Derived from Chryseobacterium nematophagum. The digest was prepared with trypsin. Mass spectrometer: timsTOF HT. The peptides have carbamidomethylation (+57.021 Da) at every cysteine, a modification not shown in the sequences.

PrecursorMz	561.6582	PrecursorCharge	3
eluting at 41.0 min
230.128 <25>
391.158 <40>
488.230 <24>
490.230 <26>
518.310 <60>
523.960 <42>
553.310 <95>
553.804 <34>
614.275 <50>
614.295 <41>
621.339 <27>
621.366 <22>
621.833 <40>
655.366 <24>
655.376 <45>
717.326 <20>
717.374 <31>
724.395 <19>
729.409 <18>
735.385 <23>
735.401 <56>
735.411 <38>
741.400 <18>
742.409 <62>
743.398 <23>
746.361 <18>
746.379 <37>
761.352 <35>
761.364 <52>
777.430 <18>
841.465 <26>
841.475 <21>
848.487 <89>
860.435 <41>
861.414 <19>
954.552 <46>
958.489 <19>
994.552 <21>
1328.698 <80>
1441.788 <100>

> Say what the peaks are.
y4	518.310
y14^3	523.960
y11^2	621.339
y5	655.366
y6-H2O	724.395
b7	729.409
y6	742.409
y7	841.465
y8	954.552
y12	1328.698
y13	1441.788

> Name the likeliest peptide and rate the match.
IKLSTGELVSHFVPR
Posterior probability: 99%